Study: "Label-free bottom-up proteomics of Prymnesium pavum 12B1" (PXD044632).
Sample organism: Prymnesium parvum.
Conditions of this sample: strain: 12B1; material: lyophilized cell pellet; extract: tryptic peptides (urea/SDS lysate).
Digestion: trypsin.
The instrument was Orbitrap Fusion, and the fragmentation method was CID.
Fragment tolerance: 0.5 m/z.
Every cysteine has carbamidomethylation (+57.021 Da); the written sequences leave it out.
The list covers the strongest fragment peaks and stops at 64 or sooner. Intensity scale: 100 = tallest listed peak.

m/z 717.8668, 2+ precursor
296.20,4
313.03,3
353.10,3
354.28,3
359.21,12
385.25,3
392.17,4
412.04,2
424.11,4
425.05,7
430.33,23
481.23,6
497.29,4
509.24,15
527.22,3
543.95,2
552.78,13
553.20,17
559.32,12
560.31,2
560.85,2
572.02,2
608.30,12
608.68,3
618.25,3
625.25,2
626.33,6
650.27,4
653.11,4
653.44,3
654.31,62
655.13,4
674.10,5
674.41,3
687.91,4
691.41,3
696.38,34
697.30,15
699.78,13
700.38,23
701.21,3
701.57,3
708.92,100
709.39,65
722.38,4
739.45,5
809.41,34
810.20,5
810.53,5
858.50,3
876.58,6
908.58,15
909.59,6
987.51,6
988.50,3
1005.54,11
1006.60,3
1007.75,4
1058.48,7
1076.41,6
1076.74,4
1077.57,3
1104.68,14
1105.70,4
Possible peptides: {"EGGSPVVLHEAPSR": 0.99}
Chemical formula: C61H99N19O21
Explained intensity: 55%
Cleavages seen: 7 of 13
Species: Prymnesium parvum
Marked peaks: 359.21 -> y3 | 430.33 -> y4 | 509.24 -> b6-H2O | 527.22 -> b6 | 553.20 -> y10^2+ | 559.32 -> y5 | 560.31 -> y5 iso1 | 608.30 -> b7-H2O | 626.33 -> b7 | 696.38 -> y6 | 697.30 -> y6 iso1 | 708.92 -> p-H2O^2+ | 739.45 -> b8 | 809.41 -> y7 | 858.50 -> b9-H2O | 876.58 -> b9 | 908.58 -> y8 | 909.59 -> y8 iso1 | 987.51 -> b10-H2O | 988.50 -> b10-H2O iso1 | 1005.54 -> b10 | 1006.60 -> b10 iso1 | 1058.48 -> b11-H2O | 1104.68 -> y10 | 1105.70 -> y10 iso1